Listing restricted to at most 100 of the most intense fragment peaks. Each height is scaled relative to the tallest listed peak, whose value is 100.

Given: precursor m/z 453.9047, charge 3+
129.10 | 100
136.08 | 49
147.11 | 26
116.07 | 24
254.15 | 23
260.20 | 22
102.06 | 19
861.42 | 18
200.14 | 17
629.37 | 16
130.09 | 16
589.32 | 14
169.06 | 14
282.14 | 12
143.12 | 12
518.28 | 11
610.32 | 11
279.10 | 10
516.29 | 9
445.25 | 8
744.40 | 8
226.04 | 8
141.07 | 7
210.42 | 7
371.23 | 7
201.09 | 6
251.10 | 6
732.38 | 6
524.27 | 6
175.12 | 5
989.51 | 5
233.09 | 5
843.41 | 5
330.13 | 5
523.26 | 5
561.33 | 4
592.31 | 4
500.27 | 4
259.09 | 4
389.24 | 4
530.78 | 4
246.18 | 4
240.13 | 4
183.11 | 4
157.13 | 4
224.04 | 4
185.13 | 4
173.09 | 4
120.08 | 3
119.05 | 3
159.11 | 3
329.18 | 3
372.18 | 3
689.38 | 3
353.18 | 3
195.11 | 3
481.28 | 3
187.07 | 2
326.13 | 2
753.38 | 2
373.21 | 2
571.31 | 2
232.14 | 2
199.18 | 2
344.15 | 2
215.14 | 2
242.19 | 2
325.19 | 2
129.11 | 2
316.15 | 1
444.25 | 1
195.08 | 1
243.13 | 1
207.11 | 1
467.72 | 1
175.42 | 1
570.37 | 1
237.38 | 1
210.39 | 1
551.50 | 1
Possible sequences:
  EGIAKEE(me)AEELK (90%)
Modifications: methylation on E7 | Calculated mass: 1358.6929 Da | Error: -0.5 ppm | Matched intensity: 51% | Cleavages seen: 10 of 11 | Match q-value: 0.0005 | Protein match: Large ribosomal subunit protein bL12 (rplL, P02394) | Residues: 99-110 | Neutral mass: 1358.692 Da | Stretches of unproven order: E1-G2
Peak annotations: y1-H2O (129.10) | y1 (147.11) | y2 (260.20) | a1 (102.06) | y7 (861.42) | y1-NH3 (130.09) | y5 (589.32) | b2-H2O (169.06) | b3-H2O (282.14) | y4 (518.28) | b6-H2O (610.32) | y3-H2O (371.23) | y6 (732.38) | y8 (989.51) | y7-H2O (843.41) | internal-AEE (330.13) | y4-H2O (500.27) | y3 (389.24) | y9 2+ (530.78) | internal-AKE (329.18) | internal-EEL (372.18) | b5-H2O (481.28) | b2 (187.07) | internal-EE(me)A-H2O (326.13) | b7-H2O (753.38) | y5-H2O (571.31) | internal-EE(me)A (344.15) | y2-H2O (242.19)

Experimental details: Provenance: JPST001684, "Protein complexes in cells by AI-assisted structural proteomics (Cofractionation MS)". The sample under study is from Bacillus subtilis subsp. subtilis str. 168. Experimental condition: strain: 168. The protease used was trypsin. Spectra from Q Exactive.